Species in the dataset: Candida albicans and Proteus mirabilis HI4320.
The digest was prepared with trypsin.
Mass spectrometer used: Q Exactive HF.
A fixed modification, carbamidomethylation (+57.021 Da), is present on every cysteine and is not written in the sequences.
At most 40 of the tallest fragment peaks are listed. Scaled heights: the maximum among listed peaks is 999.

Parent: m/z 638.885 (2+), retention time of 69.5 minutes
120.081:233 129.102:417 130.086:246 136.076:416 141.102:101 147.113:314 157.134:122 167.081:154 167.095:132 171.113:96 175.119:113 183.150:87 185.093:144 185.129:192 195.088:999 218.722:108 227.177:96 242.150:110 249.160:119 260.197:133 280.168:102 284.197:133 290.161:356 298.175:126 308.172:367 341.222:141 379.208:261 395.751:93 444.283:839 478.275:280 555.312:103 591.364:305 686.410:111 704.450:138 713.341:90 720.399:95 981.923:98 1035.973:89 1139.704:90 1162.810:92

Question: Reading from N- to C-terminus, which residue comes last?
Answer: K (lysine).

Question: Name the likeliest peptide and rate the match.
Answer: HGIAVIIEPSLK (99%)

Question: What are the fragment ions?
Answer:
147.113 → y1 +K
260.197 → y2 +L
444.283 → y4 +PS
686.410 → y6 +IE
1139.704 → y11
195.088 → b2 +HG
308.172 → b3 +I
379.208 → b4 +A
478.275 → b5 +V
591.364 → b6 +I
704.450 → b7 +I
129.102 → y1-18
130.086 → y1-17
555.312 → y5-18
290.161 → b3-18
167.095 → a2
157.134 → int(IA-28)
167.081 → int(PS-18)
171.113 → int(GI)
185.093 → int(PS)
185.129 → int(IA)
227.177 → int(II)
242.150 → int(GIA)
280.168 → int(PSL-18)
284.197 → int(IAV)
298.175 → int(PSL)

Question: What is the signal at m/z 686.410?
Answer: The signal at m/z 686.410 is annotated y6: the last 6 residues (IEPSLK), charge 1+.

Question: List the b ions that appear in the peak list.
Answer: b2, b3, b4, b5, b6 and b7.